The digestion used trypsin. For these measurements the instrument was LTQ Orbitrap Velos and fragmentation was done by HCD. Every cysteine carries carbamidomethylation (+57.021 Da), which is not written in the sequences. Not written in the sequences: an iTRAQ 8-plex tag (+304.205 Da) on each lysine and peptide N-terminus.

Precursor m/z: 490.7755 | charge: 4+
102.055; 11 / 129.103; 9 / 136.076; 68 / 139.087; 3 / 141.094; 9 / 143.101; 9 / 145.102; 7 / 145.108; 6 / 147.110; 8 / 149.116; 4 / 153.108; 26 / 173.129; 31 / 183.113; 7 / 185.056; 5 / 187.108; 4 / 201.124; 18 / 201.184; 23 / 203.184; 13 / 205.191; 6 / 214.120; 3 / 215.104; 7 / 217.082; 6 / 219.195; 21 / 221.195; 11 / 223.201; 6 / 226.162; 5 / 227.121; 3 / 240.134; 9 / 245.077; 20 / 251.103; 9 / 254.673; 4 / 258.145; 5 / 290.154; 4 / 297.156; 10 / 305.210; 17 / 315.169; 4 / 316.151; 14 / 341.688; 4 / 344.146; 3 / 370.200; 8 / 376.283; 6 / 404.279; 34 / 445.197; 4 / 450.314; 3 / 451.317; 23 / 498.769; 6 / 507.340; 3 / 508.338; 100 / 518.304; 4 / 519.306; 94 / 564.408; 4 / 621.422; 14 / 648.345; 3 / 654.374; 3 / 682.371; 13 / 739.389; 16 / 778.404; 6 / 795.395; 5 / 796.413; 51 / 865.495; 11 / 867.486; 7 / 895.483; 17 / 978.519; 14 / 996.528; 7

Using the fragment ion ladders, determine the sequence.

Precursor (4+) at m/z 490.7755: neutral mass 1959.073 Da.

The y series is read from the C-terminus and starts from water plus a proton (19.018):
y1 451.317: +432.299 = K(+304.21)
y2 508.338: +57.021 = G
y3 621.422: +113.084 = L/I
y5 865.495: +244.073 = a mass that would fit D + E, or M(+15.99) + P
Taking the last y ion from MH+ leaves 1094.59 = a gap, left open

b ions in order from the N-terminus, measured from a proton (1.007):
b1 404.279: +403.272 = V with the terminal +304.21
b2 519.306: +115.027 = D
b3 682.371: +163.065 = Y
b4 739.389: +57.018 = G
b5 796.413: +57.024 = G
b6 895.483: +99.070 = V
b7 996.528: +101.045 = T

The complement of y 865.495 lies 99.06 from b 996.528: V

These singly charged ions give only part of the sequence: VDYGGVTV{244.073}LGK. L is written for L/I.

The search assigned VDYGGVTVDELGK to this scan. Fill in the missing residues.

DE weighs 244.070, for the gap of 244.073.
The peptide's calculated mass is 1959.077 Da.

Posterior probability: 99%
Identified fragments: 451.317 -> y1+; 226.162 -> y1++; 508.338 -> y2+; 254.673 -> y2++; 621.422 -> y3+; 865.495 -> y5+; 404.279 -> b1+; 519.306 -> b2+; 682.371 -> b3+; 739.389 -> b4+; 796.413 -> b5+; 895.483 -> b6+; 996.528 -> b7+; 778.404 -> b5-H2O+; 978.519 -> b7-H2O+; 376.283 -> a1+; 654.374 -> a3+; 867.486 -> a6+; 173.129 -> int. VT-CO; 183.113 -> int. VT-H2O; 187.108 -> int. VD-CO; 201.124 -> int. VT; 214.120 -> int. GGV; 215.104 -> int. VD; 217.082 -> int. DE-CO; 240.134 -> int. GVT-H2O; 245.077 -> int. DE; 258.145 -> int. GVT; 315.169 -> int. GGVT; 316.151 -> int. TVD; 344.146 -> int. VDE; 445.197 -> int. TVDE; 102.055 -> imm(E); 136.076 -> imm(Y); 305.210 -> whole tag